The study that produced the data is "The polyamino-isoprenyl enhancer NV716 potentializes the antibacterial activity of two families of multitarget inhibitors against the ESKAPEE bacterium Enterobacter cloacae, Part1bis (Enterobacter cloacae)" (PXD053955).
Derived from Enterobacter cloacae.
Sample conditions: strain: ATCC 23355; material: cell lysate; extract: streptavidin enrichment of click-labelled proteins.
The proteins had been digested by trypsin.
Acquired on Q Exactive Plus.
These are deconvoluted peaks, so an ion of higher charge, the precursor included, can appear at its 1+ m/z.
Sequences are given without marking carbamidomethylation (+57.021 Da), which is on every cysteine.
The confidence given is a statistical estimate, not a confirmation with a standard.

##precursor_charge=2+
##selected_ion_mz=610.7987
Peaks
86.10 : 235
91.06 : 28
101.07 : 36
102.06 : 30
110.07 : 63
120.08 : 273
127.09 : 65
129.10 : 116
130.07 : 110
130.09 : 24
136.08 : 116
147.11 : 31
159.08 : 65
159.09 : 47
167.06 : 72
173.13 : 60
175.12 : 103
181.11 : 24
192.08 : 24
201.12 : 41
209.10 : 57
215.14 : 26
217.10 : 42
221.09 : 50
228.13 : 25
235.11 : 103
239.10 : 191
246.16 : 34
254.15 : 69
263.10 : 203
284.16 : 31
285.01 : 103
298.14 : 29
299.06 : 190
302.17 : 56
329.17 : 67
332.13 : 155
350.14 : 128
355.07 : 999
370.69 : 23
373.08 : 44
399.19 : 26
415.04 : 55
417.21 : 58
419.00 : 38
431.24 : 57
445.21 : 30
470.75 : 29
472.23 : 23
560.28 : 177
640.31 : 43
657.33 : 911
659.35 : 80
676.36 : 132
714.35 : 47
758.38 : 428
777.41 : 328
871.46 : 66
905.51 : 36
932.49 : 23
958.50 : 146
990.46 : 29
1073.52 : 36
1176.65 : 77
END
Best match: FN(+0.98)SLTPEQQR, probability 99%
PTMs: deamidation on N2 | Formula: C52H81N15O19 | Monoisotopic mass: 1219.5833 Da | Precursor error: -0.4 ppm | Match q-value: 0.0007 | Protein: Autonomous glycyl radical cofactor (grcA, A0A7H8UED2) | Taxon: Enterobacter cloacae | Measured neutral mass: 1219.583 Da | Residues whose order the peaks leave open: none
Assigned peaks:
175.12  y1
431.24  y3
560.28  y4
657.33  y5
329.17  y5²⁺
758.38  y6
871.46  y7
958.50  y8
1073.52  y9
263.10  b2
350.14  b3
370.69  y6-H2O²⁺
470.75  y8-H2O²⁺
332.13  b3-H2O
445.21  b4-H2O
235.11  a2
173.13  internal SL-CO
201.12  internal SL
215.14  internal LT
284.16  internal SLT-H2O
302.17  internal SLT
86.10  immonium L/I
101.07  immonium Q
102.06  immonium E
120.08  immonium F